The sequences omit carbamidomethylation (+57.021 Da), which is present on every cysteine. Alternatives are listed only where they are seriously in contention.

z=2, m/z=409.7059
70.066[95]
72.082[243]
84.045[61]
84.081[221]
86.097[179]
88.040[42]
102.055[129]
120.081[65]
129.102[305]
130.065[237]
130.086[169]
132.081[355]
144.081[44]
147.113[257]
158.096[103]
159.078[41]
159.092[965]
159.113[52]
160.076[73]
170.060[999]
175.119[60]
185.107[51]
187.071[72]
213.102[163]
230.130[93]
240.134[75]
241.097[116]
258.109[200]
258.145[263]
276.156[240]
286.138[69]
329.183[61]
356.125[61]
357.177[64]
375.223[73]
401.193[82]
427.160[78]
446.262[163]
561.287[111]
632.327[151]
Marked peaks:
- y1+ +K, 147.113
- y2+ +E, 276.156
- y3+ +V, 375.223
- y4+ +A, 446.262
- y5+ +D, 561.287
- y6+ +A, 632.327
- y1-H2O+, 129.102
- y1-NH3+, 130.086
- y2-H2O+, 258.145
- a2+, 230.130
- precursor-NH3++, 401.193
- int AD-CO, 159.078
- int AD, 187.071
- int ADA, 258.109
- int DAV, 286.138
- int ADAV, 357.177
- immonium V, 72.082
- immonium E-H2O, 84.045
- immonium K-NH3, 84.081
- immonium D, 88.040
- immonium E, 102.055
- immonium W, 159.092
Assignment: WADAVEK
Confidence: almost certain, 99%
Other candidates: none close
Mods: none; Calculated mass: 817.3970 Da; Precursor error: +0.3 ppm; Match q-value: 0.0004; Precursor neutral mass: 817.397 Da

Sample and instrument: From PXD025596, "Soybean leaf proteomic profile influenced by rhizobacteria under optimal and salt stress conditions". Organism: Glycine max. Recorded for this sample: material: leaf; setting: growth chamber, vermiculite; time: 28 days after planting. Proteolysis: trypsin. MS used: Q Exactive HF.